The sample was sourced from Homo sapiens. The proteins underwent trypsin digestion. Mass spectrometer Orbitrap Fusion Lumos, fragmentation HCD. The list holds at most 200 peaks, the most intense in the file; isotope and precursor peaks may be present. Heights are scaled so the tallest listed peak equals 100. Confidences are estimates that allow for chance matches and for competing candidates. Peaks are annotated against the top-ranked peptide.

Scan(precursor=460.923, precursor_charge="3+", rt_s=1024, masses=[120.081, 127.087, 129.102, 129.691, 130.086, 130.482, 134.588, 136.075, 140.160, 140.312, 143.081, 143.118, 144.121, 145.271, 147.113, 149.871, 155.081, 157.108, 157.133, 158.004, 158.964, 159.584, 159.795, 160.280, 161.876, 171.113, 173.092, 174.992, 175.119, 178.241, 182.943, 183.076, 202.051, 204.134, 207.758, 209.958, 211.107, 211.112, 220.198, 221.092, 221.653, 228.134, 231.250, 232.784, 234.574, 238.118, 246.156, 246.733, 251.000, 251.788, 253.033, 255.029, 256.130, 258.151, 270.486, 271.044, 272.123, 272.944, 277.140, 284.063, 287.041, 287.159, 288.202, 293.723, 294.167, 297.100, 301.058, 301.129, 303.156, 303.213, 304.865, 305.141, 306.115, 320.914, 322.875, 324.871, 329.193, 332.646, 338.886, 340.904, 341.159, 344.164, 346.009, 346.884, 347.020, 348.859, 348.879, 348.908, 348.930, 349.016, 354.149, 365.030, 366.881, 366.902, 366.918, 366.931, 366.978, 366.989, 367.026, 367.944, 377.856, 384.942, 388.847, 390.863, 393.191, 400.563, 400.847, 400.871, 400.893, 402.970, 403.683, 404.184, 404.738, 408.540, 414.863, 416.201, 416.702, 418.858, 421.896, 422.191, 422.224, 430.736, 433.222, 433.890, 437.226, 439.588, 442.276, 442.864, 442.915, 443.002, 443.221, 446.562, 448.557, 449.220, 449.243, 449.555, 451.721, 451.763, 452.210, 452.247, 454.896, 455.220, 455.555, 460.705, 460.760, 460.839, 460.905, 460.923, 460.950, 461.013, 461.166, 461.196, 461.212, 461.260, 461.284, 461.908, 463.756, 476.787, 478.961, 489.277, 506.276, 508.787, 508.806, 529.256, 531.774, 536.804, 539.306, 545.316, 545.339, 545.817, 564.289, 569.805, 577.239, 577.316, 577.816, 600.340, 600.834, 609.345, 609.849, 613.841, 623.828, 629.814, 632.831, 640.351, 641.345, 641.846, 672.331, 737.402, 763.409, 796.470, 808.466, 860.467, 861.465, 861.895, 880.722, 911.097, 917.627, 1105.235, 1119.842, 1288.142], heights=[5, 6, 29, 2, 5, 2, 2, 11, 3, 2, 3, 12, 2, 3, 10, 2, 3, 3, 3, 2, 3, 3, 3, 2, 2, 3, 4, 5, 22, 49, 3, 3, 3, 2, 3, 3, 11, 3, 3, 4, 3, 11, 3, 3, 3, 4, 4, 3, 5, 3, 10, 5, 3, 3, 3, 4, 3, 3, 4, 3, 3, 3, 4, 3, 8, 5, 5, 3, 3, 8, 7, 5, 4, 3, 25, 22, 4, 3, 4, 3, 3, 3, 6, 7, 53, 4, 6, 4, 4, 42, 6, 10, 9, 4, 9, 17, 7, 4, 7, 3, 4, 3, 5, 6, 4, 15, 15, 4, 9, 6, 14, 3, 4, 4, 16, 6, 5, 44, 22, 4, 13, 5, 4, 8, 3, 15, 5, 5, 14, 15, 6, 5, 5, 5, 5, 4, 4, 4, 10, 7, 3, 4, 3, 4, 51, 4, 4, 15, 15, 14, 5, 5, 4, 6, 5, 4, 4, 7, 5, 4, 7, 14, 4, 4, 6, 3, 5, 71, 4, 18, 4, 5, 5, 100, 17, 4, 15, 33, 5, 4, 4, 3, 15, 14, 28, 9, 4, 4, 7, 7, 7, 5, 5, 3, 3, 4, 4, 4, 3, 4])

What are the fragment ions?
y1 175.119
y2 246.156
y3 393.191
y4 506.276
y7 763.409
y8 860.467
y8²⁺ 430.736
y9²⁺ 508.787
y10²⁺ 577.316
y11²⁺ 641.345
b2 228.134
y1-H2O 157.108
y3-CH4SO 329.193
y4-CH4SO 442.276
y8-CH4SO 796.470
y8-NH3²⁺ 422.224
y9-CH4SO²⁺ 476.787
y10-CH4SO²⁺ 545.316
y11-CH4SO²⁺ 609.345
y11-NH3²⁺ 632.831
b2-NH3 211.107
b5-H2O 600.340
prec-CH4SO³⁺ 439.588
prec³⁺ 460.923
y10-CH4SO²⁺ M+1 545.817
y10²⁺ M+1 577.816
y11-CH4SO²⁺ M+1 609.849
y11²⁺ M+1 641.846
y8 M+1 861.465

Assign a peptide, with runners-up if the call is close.
VQHRPSGLIM(ox)AR
Confidence: near certain
Could also be: nothing close

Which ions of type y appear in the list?
y1, y2, y3, y4, y7, y8, y9, y10 and y11.

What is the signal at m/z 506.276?
m/z 506.276 corresponds to y4, i.e. the last 4 residues (IMAR), charge 1+.

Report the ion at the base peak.
The ion observed at m/z 577.316 is y10²⁺. It represents the last 10 residues (HRPSGLIMAR), charge 2+.

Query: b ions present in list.
b2.